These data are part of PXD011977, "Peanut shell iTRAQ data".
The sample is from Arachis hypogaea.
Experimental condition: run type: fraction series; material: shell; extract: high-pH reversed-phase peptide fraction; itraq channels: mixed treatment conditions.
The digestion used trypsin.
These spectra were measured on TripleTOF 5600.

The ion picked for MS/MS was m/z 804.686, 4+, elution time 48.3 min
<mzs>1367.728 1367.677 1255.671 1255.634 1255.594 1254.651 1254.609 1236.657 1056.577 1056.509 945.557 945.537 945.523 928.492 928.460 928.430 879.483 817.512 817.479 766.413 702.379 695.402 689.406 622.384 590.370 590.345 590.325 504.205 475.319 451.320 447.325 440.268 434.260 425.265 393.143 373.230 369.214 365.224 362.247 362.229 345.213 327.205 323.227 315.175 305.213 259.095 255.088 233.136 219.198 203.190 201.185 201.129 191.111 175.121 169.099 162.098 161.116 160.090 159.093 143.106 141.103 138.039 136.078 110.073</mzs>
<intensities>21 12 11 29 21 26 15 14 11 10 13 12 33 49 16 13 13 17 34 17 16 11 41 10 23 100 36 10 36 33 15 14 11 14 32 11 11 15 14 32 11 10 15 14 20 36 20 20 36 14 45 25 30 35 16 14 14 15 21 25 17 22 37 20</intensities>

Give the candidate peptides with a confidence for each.
(itraq8)-GIDVQQVSLVINYDLPTQPENYLHR, 0.99

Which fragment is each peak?
110.07 -> Imm-H, 136.08 -> Imm-Y, 175.12 -> y1, 305.21 -> intact tag, 327.21 -> internal VIN, 362.23 -> b1, 393.14 -> internal NYD, 425.27 -> y3, 447.33 -> a2, 475.32 -> b2, 590.35 -> b3, 689.41 -> b4, 702.38 -> y5, 817.48 -> b5, 928.46 -> y7, 928.49 -> b6-NH3, 945.54 -> b6, 1056.51 -> y8, 1254.61 -> y10, 1255.63 -> y21-NH3++, 1367.73 -> y11

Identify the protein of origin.
RNA helicase (Ahy_A07g036260, A0A445CFQ1), residues 766 to 790; the same sequence is also encoded elsewhere (other genes: 8).

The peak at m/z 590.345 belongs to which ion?
It is b3 at m/z 590.345: the first 3 residues (GID), charge 1+.

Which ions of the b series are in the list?
b1, b2, b3, b4, b5 and b6.